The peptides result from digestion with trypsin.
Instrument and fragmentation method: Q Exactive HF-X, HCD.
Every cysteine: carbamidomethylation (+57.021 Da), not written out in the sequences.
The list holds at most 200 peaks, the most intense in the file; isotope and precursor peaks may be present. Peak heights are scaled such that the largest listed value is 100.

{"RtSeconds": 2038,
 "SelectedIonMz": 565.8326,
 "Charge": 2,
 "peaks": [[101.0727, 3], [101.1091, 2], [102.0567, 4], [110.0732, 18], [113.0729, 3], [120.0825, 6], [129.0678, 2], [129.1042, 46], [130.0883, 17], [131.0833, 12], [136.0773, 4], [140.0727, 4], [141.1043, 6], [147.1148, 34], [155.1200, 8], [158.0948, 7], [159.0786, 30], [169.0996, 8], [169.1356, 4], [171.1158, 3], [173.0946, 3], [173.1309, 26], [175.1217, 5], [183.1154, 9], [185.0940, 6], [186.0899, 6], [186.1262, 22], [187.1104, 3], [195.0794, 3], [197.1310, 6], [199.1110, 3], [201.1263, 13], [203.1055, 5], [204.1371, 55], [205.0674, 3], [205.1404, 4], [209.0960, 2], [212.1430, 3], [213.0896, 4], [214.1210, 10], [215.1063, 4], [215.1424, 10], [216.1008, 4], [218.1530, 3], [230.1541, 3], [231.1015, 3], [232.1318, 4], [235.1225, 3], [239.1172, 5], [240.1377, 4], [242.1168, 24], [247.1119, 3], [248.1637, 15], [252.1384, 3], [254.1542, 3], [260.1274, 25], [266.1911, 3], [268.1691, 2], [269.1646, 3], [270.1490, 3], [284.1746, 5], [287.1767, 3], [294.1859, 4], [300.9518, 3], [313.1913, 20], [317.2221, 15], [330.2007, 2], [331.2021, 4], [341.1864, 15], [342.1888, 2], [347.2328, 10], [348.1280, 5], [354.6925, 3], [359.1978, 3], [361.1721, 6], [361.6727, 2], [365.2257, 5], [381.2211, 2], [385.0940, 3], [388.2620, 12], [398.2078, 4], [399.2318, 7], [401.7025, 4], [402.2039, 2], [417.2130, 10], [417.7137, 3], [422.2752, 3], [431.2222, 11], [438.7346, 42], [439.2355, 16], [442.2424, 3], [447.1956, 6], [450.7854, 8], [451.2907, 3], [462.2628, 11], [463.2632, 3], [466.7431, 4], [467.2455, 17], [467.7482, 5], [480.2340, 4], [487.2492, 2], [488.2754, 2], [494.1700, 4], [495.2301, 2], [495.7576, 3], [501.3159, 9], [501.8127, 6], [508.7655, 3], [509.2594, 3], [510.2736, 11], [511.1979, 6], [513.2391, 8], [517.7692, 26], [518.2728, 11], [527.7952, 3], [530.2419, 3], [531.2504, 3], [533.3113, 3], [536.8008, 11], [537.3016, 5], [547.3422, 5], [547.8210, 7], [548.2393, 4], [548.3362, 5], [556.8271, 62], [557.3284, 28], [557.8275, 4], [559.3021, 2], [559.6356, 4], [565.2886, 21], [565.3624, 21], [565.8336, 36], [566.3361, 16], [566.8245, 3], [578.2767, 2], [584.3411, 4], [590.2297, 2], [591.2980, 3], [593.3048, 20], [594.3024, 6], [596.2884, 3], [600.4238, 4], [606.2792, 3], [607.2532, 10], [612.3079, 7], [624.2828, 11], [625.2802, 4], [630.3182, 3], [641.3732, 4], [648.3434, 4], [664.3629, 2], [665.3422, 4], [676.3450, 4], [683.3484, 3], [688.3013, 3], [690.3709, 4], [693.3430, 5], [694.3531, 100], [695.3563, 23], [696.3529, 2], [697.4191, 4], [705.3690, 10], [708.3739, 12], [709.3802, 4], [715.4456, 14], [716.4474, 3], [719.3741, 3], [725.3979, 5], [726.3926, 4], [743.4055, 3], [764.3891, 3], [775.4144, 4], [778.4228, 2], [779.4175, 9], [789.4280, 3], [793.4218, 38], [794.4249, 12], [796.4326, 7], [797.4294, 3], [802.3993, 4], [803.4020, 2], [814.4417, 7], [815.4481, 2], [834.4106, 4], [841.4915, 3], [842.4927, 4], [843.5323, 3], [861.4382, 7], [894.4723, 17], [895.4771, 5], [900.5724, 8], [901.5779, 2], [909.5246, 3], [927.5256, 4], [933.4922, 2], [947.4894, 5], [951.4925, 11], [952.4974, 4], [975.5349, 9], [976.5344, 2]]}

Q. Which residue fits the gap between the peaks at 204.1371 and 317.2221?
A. A difference of 113.0850 is observed; it matches leucine or isoleucine (L/I), residue mass 113.0841.

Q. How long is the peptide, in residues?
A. 11 residues.

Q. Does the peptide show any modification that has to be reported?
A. No, nothing to report.

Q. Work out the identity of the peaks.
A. [(147.1148, "y1 +K"), (204.1371, "y2 +G"), (317.2221, "y3 +I"), (388.2620, "y4 +A"), (715.4456, "y7 +DVI"), (422.2752, "y8^2 +K"), (450.7854, "y9^2 +G"), (231.1015, "b2 +ET"), (531.2504, "b5 +GKD"), (630.3182, "b6 +V"), (743.4055, "b7 +I"), (814.4417, "b8 +A"), (927.5256, "b9 +I"), (129.1042, "y1-H2O"), (130.0883, "y1-NH3"), (186.1262, "y2-H2O"), (187.1104, "y2-NH3"), (213.0896, "b2-H2O"), (398.2078, "b4-H2O"), (513.2391, "b5-H2O"), (612.3079, "b6-H2O"), (725.3979, "b7-H2O"), (796.4326, "b8-H2O"), (909.5246, "b9-H2O"), (102.0567, "a1"), (203.1055, "a2"), (260.1274, "a3"), (556.8271, "prec-H2O^2"), (565.8336, "prec^2"), (269.1646, "internal TGK-H2O"), (287.1767, "internal TGK"), (399.2318, "internal DVIA"), (402.2039, "internal TGKD"), (101.1091, "Imm-K"), (205.1404, "y2 M+1"), (451.2907, "y9^2 M+1"), (557.3284, "prec-H2O^2 M+1"), (557.8275, "prec-H2O^2 M+2"), (566.3361, "prec^2 M+1"), (716.4474, "y7 M+1"), (797.4294, "b8-H2O M+1"), (815.4481, "b8 M+1")]

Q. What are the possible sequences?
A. ETGKDVIAIGK (prob. 99%)